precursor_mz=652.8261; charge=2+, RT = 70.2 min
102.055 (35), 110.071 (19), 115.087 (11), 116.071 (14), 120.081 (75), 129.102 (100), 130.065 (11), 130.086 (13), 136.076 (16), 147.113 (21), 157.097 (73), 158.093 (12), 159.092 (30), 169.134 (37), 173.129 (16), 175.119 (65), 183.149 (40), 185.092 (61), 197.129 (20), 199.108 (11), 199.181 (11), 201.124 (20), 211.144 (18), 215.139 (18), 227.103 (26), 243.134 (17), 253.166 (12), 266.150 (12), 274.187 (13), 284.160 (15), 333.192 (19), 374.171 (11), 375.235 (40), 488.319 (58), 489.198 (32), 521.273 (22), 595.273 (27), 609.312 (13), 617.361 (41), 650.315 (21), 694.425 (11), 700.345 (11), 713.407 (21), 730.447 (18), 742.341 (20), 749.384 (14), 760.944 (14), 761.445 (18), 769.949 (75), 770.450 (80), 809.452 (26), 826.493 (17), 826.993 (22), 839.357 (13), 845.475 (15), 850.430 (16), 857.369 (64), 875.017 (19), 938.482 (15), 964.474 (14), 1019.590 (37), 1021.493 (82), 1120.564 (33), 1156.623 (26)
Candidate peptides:
  SPVGNTVESTWK [secure, 99%]
Mods: none
Monoisotopic mass: 1303.6408 Da
Explained intensity: 33%
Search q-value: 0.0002
Specificity: one end was not made by the enzyme
Interpreted peaks: [(102.06, "immonium E"), (129.10, "y1-H2O"), (130.09, "y1-NH3"), (147.11, "y1"), (157.10, "a2"), (159.09, "immonium W"), (185.09, "b2"), (266.15, "b3-H2O"), (284.16, "b3"), (333.19, "y2"), (521.27, "y4"), (609.31, "y11^2"), (650.32, "y5"), (749.38, "y6"), (850.43, "y7"), (964.47, "y8"), (1021.49, "y9"), (1120.56, "y10")]

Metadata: The peptides result from digestion with trypsin. The spectra were recorded with HCD fragmentation.